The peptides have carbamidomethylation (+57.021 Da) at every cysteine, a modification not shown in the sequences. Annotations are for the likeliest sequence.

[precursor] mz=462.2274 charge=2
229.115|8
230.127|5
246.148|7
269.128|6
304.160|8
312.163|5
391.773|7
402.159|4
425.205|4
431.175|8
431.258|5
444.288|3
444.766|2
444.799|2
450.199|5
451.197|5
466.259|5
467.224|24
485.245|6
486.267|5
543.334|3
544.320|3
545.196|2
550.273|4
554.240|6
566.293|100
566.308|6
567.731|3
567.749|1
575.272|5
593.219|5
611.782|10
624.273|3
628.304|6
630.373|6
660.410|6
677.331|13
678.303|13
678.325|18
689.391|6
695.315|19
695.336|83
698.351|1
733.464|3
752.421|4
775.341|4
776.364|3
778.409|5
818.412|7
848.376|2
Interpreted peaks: {"y(2) +ER": 304.160, "y(3) +Y": 467.224, "y(4) +V": 566.293, "y(5) +E": 695.336, "b(2) +DL": 229.115, "y(3)-NH3": 450.199, "y(5)-H2O": 677.331, "y(5)-NH3": 678.303}
Leading candidate: DLEVYER (confidence 99%)
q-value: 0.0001; Organism: Brucella abortus; Residues whose order the peaks leave open: D1-L2, E6-R7

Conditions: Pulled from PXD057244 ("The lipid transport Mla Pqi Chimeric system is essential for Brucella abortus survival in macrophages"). Sample organism: Brucella abortus. Experimental condition: material: cell lysate; extract: Strep-tag affinity pull-down of MpcA (MagStrep XT beads). The protein sample was treated with trypsin for digestion. Instrument for these spectra: timsTOF Pro.